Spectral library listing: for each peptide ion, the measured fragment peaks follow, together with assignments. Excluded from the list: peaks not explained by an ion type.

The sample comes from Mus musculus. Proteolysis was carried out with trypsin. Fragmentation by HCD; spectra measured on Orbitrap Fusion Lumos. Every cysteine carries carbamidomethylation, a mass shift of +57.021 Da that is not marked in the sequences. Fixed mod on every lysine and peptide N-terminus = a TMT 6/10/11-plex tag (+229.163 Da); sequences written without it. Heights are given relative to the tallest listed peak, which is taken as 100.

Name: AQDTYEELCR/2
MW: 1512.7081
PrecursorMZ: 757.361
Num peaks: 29
133.04 6 imm(C(cam))
136.08 16 imm(Y)
158.09 8 y(1)-NH3
175.12 31 y(1)
230.17 100 cleaved tag
231.10 8 int(EE-CO)
244.09 6 int(QD)
259.09 8 int(EE)
273.21 9 a(1)
274.12 6 int(LC)
293.11 7 int(YE)
301.21 16 b(1)
318.12 27 y(2)-NH3
429.27 14 b(2)
431.20 9 y(3)-NH3
448.23 24 y(3)
535.24 7 int(YEEL)
544.29 38 b(3)
577.28 24 y(4)
645.34 28 b(4)
808.40 19 b(5)
869.38 12 y(6)
937.44 31 b(6)
970.42 34 y(7)
1066.49 38 b(7)
1085.46 8 y(8)
1179.57 10 b(8)
1196.48 7 y(9)-NH3
1213.52 14 y(9)
Chance of being right: 0.99

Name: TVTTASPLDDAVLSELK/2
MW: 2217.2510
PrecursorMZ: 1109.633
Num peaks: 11
230.17 100 cleaved tag
326.17 19 int(PLD)
331.22 40 b(1)
376.27 36 y(1)
430.29 41 b(2)
489.36 21 y(2)
512.24 16 int(PLDDA)
531.33 31 b(3)
632.38 38 b(4)
703.42 22 b(5)
790.45 24 b(6)
Chance of being right: 0.99

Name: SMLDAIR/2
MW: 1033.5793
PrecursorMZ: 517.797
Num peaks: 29
157.13 3 int(AI-CO)
158.09 5 y(1)-NH3
175.12 37 y(1)
185.13 3 int(AI)
229.12 2 int(LD)
230.17 21 cleaved tag
271.18 7 y(2)-NH3
288.20 3 y(2)
289.21 4 a(1)
300.16 2 int(LDA)
317.20 8 b(1)
342.21 3 y(3)-NH3
359.24 58 y(3)
360.16 2 int(MLD)
420.25 4 a(2)
431.20 2 int(MLDA)
448.24 16 b(2)
457.24 2 y(4)-NH3
474.27 3 y(4)
508.79 3 precursor-H2O++
533.33 2 a(3)
561.33 10 b(3)
587.35 5 y(5)
658.34 1 b(4)-H2O
676.35 100 b(4)
718.39 6 y(6)
747.39 44 b(5)
832.48 3 a(6)
860.47 4 b(6)
Chance of being right: 0.99

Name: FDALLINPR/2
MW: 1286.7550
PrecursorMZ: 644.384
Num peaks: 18
120.08 9 imm(F)
158.09 6 y(1)-NH3
175.12 16 y(1)
230.17 100 cleaved tag
255.14 14 y(2)-NH3
272.17 12 y(2)
349.24 5 a(1)
369.19 11 y(3)-NH3
377.24 9 b(1)
492.27 16 b(2)
535.31 6 a(3)
563.30 12 b(3)
676.39 22 b(4)
789.47 26 b(5)
796.50 20 y(7)
902.56 9 b(6)
911.53 8 y(8)
1016.60 6 b(7)
Chance of being right: 0.99

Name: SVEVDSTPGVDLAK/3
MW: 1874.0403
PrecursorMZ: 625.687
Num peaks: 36
155.08 30 int(PG)
201.12 8 int(VE-CO)
215.10 6 int(VD)
229.12 3 int(VE)
230.17 34 cleaved tag
254.15 18 int(PGV)
272.12 3 int(GVD)
289.21 4 a(1)
317.20 17 b(1)
369.18 52 int(PGVD)
376.28 64 y(1)
388.28 6 a(2)
416.27 19 b(2)
447.31 100 y(2)
464.79 8 y(7)++
465.29 9 y(7)++ 13C
482.26 5 int(PGVDL)
517.32 9 a(3)
545.31 71 b(3)
560.40 49 y(3)
616.39 5 a(4)
644.38 30 b(4)
675.42 72 y(4)
741.40 3 b(5)-H2O
759.41 70 b(5)
774.49 12 y(5)
818.44 7 a(6)
828.43 36 b(6)-H2O
831.51 24 y(6)
846.44 39 b(6)
919.49 19 a(7)
928.57 25 y(7)
929.48 24 b(7)-H2O
947.49 28 b(7)
1101.56 6 b(9)
1102.56 7 b(9) 13C
Chance of being right: 0.99

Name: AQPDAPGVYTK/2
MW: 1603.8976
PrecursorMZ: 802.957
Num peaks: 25
230.17 100 cleaved tag
254.15 11 int(PGV)
273.21 32 a(1)
284.12 6 int(PDA)
301.21 68 b(1)
376.28 36 y(1)
401.27 37 a(2)
429.27 82 b(2)
477.32 30 y(2)
640.39 38 y(3)
641.34 74 b(4)
643.85 5 y(10)-H2O++
684.39 9 a(5)
712.38 27 b(5)
793.95 8 precursor-H2O++
796.47 11 y(5)
866.46 9 b(7)
893.53 78 y(6)
937.53 7 a(8)
964.57 49 y(7)
965.52 9 b(8)
1079.59 7 y(8)
1158.63 7 y(9)-H2O
1176.65 34 y(9)
1287.68 10 y(10)-NH3
Chance of being right: 0.99